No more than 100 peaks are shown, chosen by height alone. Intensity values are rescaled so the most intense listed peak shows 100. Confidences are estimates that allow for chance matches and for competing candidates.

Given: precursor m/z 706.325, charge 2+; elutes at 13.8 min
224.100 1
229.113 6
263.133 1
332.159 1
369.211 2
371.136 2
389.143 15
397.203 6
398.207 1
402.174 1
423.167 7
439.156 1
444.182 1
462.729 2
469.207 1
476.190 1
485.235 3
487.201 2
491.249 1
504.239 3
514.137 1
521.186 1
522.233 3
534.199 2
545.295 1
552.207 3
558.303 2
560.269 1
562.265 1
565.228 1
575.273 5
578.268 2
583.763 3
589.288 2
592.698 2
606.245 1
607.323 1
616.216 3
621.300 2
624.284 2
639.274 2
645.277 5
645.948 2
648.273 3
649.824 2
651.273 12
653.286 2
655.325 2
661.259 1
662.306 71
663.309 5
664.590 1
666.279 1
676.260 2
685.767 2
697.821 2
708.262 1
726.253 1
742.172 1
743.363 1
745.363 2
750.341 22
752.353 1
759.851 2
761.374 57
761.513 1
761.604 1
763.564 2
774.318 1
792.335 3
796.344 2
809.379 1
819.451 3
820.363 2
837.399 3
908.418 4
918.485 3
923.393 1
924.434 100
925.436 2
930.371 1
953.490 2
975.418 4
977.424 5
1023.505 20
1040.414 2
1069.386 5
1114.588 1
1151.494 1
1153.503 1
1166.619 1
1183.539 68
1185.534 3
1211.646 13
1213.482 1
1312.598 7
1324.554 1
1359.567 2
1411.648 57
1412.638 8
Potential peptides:
  VEC[Carbamidomethyl]VYVSANENK (0.99)
Mods: carbamidomethylation on C3; Chemical formula: C59H94N16O22S; Monoisotopic mass: 1410.6449 Da; Bonds covered: 9 of 11; Residues whose order the peaks leave open: N9-E10, N11-K12
Peaks accounted for: 924.434 y8; 662.306 y6; 1183.539 y10; 761.374 y7; 1411.648 precursor; 750.341 b6; 1023.505 y9; 389.143 b3; 651.273 b5; 1312.598 y11; 423.167 internal-C[Carbamidomethyl]VY; 229.113 b2; 663.309 y6 M+1; 645.277 y6-NH3; 575.273 y5; 908.418 b8; 552.207 internal-EC[Carbamidomethyl]VY; 648.273 y11-NH3++; 583.763 y10-NH3++; 504.239 y4; 522.233 internal-C[Carbamidomethyl]VYV; 462.729 y8++; 697.821 precursor-NH3++; 371.136 b3-H2O; 925.436 y8 M+1; 743.363 y7-H2O; 1151.494 b10

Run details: Sample from Periconia digitata. Proteomic data were generated to support genome annotation of the fungus Periconia digitata, grown in several liquid media. Mycelium proteins were extracted sequentially with different buffers and analysed by LC-MS/MS. Sample conditions: strain: Y3 (CNCM I-4278); material: mycelium. Digestion: trypsin. Tandem mass spectra were obtained on timsTOF Pro.